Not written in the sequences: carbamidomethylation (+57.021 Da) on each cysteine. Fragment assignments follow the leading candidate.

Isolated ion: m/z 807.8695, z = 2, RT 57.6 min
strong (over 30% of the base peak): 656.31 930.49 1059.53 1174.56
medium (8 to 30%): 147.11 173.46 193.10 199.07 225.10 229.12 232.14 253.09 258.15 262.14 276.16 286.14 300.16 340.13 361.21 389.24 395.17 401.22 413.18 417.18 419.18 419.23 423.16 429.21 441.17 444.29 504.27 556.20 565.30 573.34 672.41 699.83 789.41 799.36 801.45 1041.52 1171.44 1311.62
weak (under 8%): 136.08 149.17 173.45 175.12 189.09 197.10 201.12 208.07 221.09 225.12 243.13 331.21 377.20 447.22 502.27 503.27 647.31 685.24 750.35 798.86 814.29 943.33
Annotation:
* 1174.56 = y10
* 1059.53 = y9
* 656.31 = y11++
* 930.49 = y8
* 801.45 = y7
* 672.41 = y6
* 444.29 = y4
* 556.20 = b5
* 225.10 = int(SH)
* 573.34 = y5
* 253.09 = int(HD)
* 413.18 = a4
* 441.17 = b4
* 699.83 = y12++
* 340.13 = int(SHD)
* 1041.52 = y9-H2O
* 1311.62 = y11
* 229.12 = int(EV)
* 423.16 = b4-H2O
* 232.14 = y2
* 1171.44 = b10
* 199.07 = b2-H2O
* 799.36 = precursor-NH3++
* 243.13 = int(EI)
* 189.09 = a2
* 943.33 = b8
* 814.29 = b7
* 685.24 = b6
* 197.10 = int(SH-CO)
* 331.21 = y3
* 798.86 = precursor-H2O++
* 647.31 = y11-H2O++
* 201.12 = int(EV-CO)
* 225.12 = int(EI-H2O)
* 750.35 = y13++
Candidates:
1. DTSHDEEEVEIVRG 99%
Modified residues: none | Theoretical neutral mass: 1613.7169 Da | Precursor error: +4.7 ppm | Explained intensity: 67% | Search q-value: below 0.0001 | Precursor neutral mass: 1613.724 Da | Order taken from the database: R13-G14

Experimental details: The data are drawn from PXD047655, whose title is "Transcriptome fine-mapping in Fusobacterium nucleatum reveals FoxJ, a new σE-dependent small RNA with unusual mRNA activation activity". The biological source of the sample is Fusobacterium nucleatum subsp. nucleatum ATCC 23726. The sample: strain: ATCC 23726; material: cells; genome: NZ_CP028109.1. Enzyme used for proteolysis: trypsin. Fragmentation: HCD; instrument: Orbitrap Fusion.